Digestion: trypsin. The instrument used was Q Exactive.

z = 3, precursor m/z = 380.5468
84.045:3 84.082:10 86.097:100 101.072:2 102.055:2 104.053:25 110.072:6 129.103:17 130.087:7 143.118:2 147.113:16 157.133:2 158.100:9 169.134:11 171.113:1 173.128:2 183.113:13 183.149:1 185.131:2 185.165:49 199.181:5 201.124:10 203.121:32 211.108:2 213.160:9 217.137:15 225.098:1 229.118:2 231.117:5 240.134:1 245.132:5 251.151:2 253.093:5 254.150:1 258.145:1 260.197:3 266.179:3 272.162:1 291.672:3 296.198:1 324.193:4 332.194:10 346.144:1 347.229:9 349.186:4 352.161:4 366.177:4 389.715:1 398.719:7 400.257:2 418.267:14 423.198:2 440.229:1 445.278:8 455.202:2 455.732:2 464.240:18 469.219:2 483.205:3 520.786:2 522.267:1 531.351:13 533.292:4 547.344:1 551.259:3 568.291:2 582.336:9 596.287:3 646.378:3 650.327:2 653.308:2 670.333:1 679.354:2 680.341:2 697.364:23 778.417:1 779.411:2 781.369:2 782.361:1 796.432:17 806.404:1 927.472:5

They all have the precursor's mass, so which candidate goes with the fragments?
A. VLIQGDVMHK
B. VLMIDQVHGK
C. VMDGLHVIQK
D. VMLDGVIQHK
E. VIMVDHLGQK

Answer: E

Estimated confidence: 0.99
Fragment annotation: [(84.045, "imm Q-NH3"), (84.082, "imm K-NH3"), (86.097, "imm L/I"), (101.072, "imm Q"), (104.053, "imm M"), (110.072, "imm H"), (129.103, "y1-H2O"), (130.087, "y1-NH3"), (143.118, "internal-LG-CO"), (147.113, "y1"), (171.113, "internal-LG"), (185.165, "a2"), (203.121, "internal-MV-CO"), (213.160, "b2"), (217.137, "internal-IM-CO"), (225.098, "internal-DH-CO"), (231.117, "internal-MV"), (245.132, "internal-IM"), (251.151, "internal-HL"), (253.093, "internal-DH"), (258.145, "y2-NH3"), (291.672, "y5^2+"), (332.194, "y3"), (346.144, "internal-MVD"), (349.186, "y6^2+"), (352.161, "internal-VDH"), (366.177, "internal-DHL"), (389.715, "y7-H2O^2+"), (398.719, "y7^2+"), (423.198, "internal-DHLG"), (445.278, "y4"), (464.240, "y8^2+"), (483.205, "internal-MVDH"), (520.786, "y9^2+"), (582.336, "y5"), (679.354, "y6-H2O"), (680.341, "y6-NH3"), (697.364, "y6"), (778.417, "y7-H2O"), (779.411, "y7-NH3"), (796.432, "y7"), (927.472, "y8")]